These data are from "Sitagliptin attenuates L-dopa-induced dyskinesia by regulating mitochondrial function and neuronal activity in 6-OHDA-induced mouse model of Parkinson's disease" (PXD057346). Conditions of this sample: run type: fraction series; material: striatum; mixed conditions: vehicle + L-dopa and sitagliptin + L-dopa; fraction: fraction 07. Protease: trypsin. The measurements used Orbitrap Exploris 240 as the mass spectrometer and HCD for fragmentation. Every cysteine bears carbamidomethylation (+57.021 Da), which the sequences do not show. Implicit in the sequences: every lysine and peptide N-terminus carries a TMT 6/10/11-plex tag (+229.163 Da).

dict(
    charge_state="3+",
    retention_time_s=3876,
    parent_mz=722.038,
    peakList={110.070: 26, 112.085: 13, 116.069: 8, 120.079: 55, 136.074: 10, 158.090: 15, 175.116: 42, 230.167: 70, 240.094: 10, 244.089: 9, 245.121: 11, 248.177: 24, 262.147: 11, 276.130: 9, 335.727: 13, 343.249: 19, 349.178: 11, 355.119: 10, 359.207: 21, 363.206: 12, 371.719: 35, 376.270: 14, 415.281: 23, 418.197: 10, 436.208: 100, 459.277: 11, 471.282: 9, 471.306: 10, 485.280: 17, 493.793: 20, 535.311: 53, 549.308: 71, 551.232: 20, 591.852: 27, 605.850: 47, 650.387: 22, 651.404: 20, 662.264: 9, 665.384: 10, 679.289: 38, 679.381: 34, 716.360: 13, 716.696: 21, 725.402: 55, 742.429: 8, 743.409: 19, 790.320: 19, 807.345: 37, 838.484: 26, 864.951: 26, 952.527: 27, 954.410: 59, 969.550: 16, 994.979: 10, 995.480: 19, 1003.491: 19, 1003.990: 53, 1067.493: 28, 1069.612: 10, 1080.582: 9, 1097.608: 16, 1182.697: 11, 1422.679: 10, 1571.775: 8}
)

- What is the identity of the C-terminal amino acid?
  Arginine (R)

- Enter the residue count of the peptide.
  16 amino acid residues.

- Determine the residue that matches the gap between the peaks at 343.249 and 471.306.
  The interval measures 128.057 and matches glutamine (Q), residue mass 128.059.

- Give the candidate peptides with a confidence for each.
  IQRDLNQLFQQDSSSR [confident]

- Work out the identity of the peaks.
  y4 = 436.208 | b7 2+ = 549.308 | whole tag = 230.167 | y8 = 954.410 | imm(F) = 120.079 | b4-NH3 = 725.402 | b8 2+ = 605.850 | y1 = 175.116 | y6 = 679.289 | y7 = 807.345 | b4 2+ = 371.719 | b9 2+ = 679.381 | y9 = 1067.493 | b6-NH3 = 952.527 | b12 2+ = 864.951 | b5-NH3 = 838.484 | precursor-NH3 3+ isotope = 716.696 | y5 = 551.232 | b1 = 343.249 | y7-NH3 = 790.320 | b10 2+ = 743.409 | b6 2+ = 485.280 | b7 = 1097.608 | b6 = 969.550 | y1-NH3 = 158.090 | precursor-NH3 3+ = 716.360 | imm(R-NH3) = 112.085 | b4-NH3 2+ = 363.206 | y2-NH3 = 245.121 | y2 = 262.147 | y3 = 349.178 | y4-H2O = 418.197 | y12 = 1422.679 | b2 = 471.306 | a7 = 1069.612 | b7-NH3 = 1080.582 | FQ internal = 276.130 | QD internal = 244.089 | y6-NH3 = 662.264 | b4 = 742.429

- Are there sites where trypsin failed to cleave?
  1: after R3.

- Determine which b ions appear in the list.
  b1, b2, b4, b6, b7, b8, b9, b10 and b12.

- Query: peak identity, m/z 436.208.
  m/z: 436.208 | Ion: y4 | Description: the last 4 residues (SSSR), charge 1+

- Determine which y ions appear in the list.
  y1, y2, y3, y4, y5, y6, y7, y8, y9 and y12.